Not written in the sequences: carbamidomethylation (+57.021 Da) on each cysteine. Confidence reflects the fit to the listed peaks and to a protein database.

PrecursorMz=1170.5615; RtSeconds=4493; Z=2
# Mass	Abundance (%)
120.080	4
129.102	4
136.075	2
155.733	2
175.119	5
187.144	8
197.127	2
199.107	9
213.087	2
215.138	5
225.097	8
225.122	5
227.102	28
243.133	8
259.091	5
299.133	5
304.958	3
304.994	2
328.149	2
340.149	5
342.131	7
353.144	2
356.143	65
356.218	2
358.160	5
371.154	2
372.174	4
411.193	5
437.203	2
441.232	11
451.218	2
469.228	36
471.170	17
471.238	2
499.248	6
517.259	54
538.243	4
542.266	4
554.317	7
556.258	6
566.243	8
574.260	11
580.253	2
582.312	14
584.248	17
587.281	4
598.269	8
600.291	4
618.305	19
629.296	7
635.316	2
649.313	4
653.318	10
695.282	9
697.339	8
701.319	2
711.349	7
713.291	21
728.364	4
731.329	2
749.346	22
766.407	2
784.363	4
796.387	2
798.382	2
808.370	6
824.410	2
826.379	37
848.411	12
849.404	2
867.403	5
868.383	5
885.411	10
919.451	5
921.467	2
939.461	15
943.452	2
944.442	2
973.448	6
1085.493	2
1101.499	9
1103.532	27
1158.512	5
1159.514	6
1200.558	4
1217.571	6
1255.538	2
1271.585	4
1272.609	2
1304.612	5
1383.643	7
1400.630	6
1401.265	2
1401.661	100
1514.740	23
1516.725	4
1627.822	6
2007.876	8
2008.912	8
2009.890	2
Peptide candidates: {"ELDPEEILPSNPSAVMTPGSEK": 0.99}
Formula: C100H162N24O38S
Theoretical neutral mass: 2339.1203 Da
Matched intensity: 72%
Backbone bonds with an ion: 15 of 21
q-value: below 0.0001
Protein match: Protein KTI12 homolog (Kti12, Q9D1R2)
Position in protein: 171-192
Peak labels: 129.102 -> y1-H2O | 199.107 -> int(TP) | 213.087 -> int(DP) | 215.138 -> a2 | 225.122 -> b2-H2O | 227.102 -> int(PE) | 243.133 -> b2 | 259.091 -> int(EE) | 299.133 -> int(PSN) | 340.149 -> b3-H2O | 356.143 -> int(PEE) | 356.218 -> int(EIL) | 358.160 -> b3 | 371.154 -> int(PGSE) | 372.174 -> int(EEI) | 437.203 -> b4-H2O | 469.228 -> int(PEEI) | 471.170 -> int(DPEE) | 499.248 -> y5-H2O | 517.259 -> y5 | 556.258 -> a5 | 566.243 -> b5-H2O | 582.312 -> int(PEEIL) | 584.248 -> b5 | 587.281 -> int(PSAVMT) | 600.291 -> y6-H2O | 618.305 -> y6 | 695.282 -> b6-H2O | 713.291 -> b6 | 731.329 -> y7-H2O | 749.346 -> y7 | 798.382 -> a7 | 808.370 -> b7-H2O | 826.379 -> b7 | 848.411 -> y8 | 919.451 -> y9 | 939.461 -> b8 | 943.452 -> y18 2+ | 1103.532 -> y11 | 1200.558 -> y12-NH3 | 1217.571 -> y12 | 1304.612 -> y13 | 1383.643 -> y14-H2O | 1401.661 -> y14 | 1514.740 -> y15 | 1627.822 -> y16

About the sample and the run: Sample: Mus musculus. Conditions of this sample: material: male germ cells; fraction: fraction 1. Digestion enzyme: trypsin. MS/MS on Q Exactive HF, fragmentation by HCD.